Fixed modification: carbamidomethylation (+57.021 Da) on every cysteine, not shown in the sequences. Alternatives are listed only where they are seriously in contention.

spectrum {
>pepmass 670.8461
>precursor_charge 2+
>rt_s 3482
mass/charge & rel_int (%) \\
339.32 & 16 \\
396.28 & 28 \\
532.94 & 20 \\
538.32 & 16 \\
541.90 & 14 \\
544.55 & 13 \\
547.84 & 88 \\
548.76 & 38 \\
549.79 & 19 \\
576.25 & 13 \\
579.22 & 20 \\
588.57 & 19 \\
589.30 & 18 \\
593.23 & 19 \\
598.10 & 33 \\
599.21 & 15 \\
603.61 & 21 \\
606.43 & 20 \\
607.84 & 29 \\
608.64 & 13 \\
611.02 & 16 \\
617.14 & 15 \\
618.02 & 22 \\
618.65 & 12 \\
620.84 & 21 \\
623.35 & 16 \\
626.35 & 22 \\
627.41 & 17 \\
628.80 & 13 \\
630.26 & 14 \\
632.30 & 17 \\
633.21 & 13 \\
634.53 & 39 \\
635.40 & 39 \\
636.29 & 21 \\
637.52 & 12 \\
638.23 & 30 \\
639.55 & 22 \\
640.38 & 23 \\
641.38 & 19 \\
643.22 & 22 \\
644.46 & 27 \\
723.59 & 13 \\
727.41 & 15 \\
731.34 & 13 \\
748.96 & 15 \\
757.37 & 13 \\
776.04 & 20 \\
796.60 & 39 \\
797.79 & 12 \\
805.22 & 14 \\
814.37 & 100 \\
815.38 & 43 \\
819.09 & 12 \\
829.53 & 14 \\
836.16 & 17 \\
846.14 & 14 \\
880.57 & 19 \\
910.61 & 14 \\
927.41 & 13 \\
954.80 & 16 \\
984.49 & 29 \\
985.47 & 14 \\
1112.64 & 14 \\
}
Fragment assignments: 598.10: y4, 727.41: y5 +E, 814.37: y6 +S, 927.41: y7 +I, 984.49: y8 +G, 1112.64: y9 +Q, 606.43: y10^2 +V, 880.57: b8, 396.28: b4-18, 599.21: y4 13C, 815.38: y6 13C, 985.47: y8 13C
Candidate sequences:
1. EVQGISEHYLR[Label:13C(6)15N(4)] (99%)
Modified residues: a heavy SILAC label on R11
Chemical formula: C52[13C]6H91N13[15N]4O19
Calculated monoisotopic mass: 1339.6760 Da
Precursor error: +1.2 ppm
Share of listed intensity explained: 24%
Bonds covered: 8 of 10
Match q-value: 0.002
Species: Homo sapiens
Measured neutral mass: 1339.678 Da

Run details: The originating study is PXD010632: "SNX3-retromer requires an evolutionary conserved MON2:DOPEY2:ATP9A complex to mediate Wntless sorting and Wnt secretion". Sample organism: Homo sapiens. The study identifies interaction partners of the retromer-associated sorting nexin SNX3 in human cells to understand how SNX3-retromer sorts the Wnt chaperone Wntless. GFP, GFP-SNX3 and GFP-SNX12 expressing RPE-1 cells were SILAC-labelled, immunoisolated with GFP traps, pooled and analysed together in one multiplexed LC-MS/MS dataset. Experimental condition: strain: RPE-1; material: cell lysate; extract: GFP nanotrap immunoprecipitation; silac channels: GFP (light), GFP-SNX3 (medium), GFP-SNX12 (heavy). The protease here was trypsin. The instrument was LTQ Orbitrap Velos, and the fragmentation method was CID. Fragment m/z values are accurate only to about 0.5.